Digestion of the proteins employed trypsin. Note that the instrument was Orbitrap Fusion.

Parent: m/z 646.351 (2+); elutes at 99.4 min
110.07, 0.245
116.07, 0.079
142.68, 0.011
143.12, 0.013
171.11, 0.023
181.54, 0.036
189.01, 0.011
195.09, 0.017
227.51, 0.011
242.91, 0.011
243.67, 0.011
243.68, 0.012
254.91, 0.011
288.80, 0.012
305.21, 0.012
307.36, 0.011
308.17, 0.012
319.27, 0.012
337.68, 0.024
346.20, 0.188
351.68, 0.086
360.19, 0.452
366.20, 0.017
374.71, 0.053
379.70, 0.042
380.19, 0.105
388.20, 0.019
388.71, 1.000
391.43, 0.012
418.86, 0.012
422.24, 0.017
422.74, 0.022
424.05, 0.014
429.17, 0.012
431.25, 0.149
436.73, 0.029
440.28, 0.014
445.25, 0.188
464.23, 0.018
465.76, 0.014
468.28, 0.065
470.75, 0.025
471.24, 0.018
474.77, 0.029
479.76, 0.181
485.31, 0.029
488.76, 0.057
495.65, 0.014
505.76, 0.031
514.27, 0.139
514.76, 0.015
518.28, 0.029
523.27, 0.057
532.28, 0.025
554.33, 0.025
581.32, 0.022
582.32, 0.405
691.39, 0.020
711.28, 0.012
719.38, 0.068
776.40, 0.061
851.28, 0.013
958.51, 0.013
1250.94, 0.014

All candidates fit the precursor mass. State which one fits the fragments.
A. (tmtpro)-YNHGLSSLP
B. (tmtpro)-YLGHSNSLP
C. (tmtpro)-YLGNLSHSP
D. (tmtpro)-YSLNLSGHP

(A)
Matches among the b and y ions: 9 for A, 4 for B, 2 for C and 2 for D.

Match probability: 99%
Assigned peaks: Imm-H 110.07, y1 116.07, int(GL-CO) 143.12, int(GL) 171.11, int(HG) 195.09, intact tag 305.21, int(HGL) 308.17, b4-H2O++ 379.70, b4-NH3++ 380.19, b4++ 388.71, b5-NH3++ 436.73, a1 440.28, b5++ 445.25, b1 468.28, b6-H2O++ 479.76, b6++ 488.76, b7-H2O++ 523.27, b7++ 532.28, a2 554.33, b2 582.32, a3 691.39, b3 719.38, b4 776.40, b6-H2O 958.51